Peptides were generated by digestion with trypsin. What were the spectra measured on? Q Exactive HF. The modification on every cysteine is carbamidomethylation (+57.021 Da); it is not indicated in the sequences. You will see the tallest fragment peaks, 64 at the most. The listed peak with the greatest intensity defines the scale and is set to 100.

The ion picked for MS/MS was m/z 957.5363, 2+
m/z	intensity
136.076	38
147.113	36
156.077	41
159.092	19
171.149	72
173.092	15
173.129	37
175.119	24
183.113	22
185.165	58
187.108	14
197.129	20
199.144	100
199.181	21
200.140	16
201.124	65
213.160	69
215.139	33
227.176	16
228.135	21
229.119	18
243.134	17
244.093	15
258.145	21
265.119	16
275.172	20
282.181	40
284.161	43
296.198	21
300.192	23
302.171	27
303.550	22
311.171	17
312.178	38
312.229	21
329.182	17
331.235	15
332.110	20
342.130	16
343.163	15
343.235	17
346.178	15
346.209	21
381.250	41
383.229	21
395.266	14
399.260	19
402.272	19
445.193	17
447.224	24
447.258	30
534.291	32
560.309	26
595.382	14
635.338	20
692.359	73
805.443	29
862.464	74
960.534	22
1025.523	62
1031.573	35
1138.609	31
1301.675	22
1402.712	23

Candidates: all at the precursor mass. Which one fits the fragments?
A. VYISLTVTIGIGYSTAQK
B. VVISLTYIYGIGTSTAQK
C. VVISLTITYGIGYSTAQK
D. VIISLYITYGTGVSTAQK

Answer: B
b and y ions with a match: 6 for A, 16 for B, 10 for C and 6 for D.

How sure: confident
Peak identities: 136.076 [immonium Y], 147.113 [y1], 171.149 [a2], 173.092 [int. TA], 173.129 [int. IS-CO], 183.113 [int. IS-H2O], 185.165 [int. VI-CO], 197.129 [int. LT-H2O], 199.144 [b2], 201.124 [int. IS], 213.160 [int. VI], 215.139 [int. LT], 228.135 [int. GIG], 258.145 [y2-NH3], 265.119 [int. TY], 275.172 [y2], 282.181 [int. VIS-H2O], 284.161 [int. SLT-H2O], 300.192 [int. VIS], 302.171 [int. SLT], 312.229 [b3], 329.182 [y3-NH3], 346.209 [y3], 381.250 [b4-H2O], 399.260 [b4], 447.258 [y4], 534.291 [y5], 595.382 [b6-H2O], 635.338 [y6], 692.359 [y7], 805.443 [y8], 862.464 [y9], 1025.523 [y10], 1138.609 [y11], 1301.675 [y12], 1402.712 [y13]